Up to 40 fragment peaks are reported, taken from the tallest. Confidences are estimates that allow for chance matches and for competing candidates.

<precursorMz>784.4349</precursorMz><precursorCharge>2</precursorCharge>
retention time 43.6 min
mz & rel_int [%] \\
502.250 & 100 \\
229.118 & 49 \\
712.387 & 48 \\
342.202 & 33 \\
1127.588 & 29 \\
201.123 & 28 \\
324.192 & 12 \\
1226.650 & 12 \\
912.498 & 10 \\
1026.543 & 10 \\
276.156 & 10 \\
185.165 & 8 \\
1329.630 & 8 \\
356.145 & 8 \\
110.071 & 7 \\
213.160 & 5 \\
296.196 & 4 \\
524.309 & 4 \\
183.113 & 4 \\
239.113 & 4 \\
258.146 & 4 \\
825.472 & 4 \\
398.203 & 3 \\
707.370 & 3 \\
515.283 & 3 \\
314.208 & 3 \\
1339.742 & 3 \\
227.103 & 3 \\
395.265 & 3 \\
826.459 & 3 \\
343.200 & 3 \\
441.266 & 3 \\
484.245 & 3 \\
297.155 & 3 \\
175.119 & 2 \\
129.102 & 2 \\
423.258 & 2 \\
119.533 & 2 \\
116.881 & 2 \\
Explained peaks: {"y(2)": 276.156, "y(4)": 502.250, "y(6)": 712.387, "y(7)": 825.472, "y(8)": 912.498, "y(9)": 1026.543, "y(10)": 1127.588, "y(11)": 1226.650, "y(12)": 1339.742, "b(2)": 229.118, "b(3)": 342.202, "b(4)": 441.266, "y(1)-H2O": 129.102, "y(2)-H2O": 258.146, "y(4)-H2O": 484.245, "b(3)-H2O": 324.192, "b(4)-H2O": 423.258, "b(5)-H2O": 524.309, "a(2)": 201.123, "a(3)": 314.208, "internal VI-CO": 185.165, "internal VI": 213.160, "internal PE": 227.103, "internal PEE": 356.145}
Likeliest peptide: EVIVTNSLPIPEEK - 99%
Mods: none; Precursor error: +3.0 ppm; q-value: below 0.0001; From protein: Ribose-phosphate pyrophosphokinase (prs, A0A9R0P699); Position in protein: 278-291; Organism: Amycolatopsis mediterranei; Neutral mass: 1566.855 Da; Residues the ladder does not order: E1-V2, P9-I10, P11-E12, E13-K14

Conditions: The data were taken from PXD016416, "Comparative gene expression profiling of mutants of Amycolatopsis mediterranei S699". Sample organism: Amycolatopsis mediterranei S699. The sample: material: cells. The digest was prepared with trypsin. Note that the instrument was Q Exactive.